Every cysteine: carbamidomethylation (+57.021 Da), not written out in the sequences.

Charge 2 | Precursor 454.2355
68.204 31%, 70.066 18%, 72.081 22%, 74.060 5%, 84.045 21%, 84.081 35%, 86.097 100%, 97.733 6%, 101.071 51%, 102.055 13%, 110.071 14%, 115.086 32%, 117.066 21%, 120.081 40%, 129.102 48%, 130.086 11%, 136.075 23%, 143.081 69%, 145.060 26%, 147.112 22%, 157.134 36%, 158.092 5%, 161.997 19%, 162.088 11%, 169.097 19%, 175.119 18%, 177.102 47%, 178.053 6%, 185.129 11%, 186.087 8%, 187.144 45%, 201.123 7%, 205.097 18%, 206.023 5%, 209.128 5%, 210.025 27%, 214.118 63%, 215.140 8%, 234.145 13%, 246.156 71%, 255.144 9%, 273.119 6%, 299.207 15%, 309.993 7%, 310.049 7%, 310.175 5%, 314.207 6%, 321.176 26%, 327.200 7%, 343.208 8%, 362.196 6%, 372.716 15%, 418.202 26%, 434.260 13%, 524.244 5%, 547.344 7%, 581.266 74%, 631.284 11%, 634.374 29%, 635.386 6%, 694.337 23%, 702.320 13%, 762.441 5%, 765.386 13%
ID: AAAIYGDAR
Confidence: confident, 99%
Intensity explained: 37%; Backbone bonds with an ion: 6 of 8; Source protein: SH3 domain-containing protein 3 (SH3P3, Q8L7W0); Protein positions: 111-119; Precursor neutral mass: 906.456 Da; Stretches of unproven order: G6-D7
Peak assignments: 86.097: immonium L/I, 115.086: a_2, 136.075: immonium Y, 143.081: b_2, 158.092: y_1-NH3, 175.119: y_1, 214.118: b_3, 246.156: y_2, 299.207: a_4, 327.200: b_4, 418.202: y_4, 581.266: y_5, 765.386: y_7

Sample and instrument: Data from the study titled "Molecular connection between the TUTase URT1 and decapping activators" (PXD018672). This sample is of Arabidopsis thaliana origin. Arabidopsis plants expressing tagged URT1 or a mutant form (m1URT1) were used for immunoprecipitation with formaldehyde crosslinking, followed by LC-MS/MS to find URT1 interacting proteins. Tagged-URT1 pull-downs were compared with control pull-downs from Col-0 or GFP-only plants. Digestion protease: trypsin.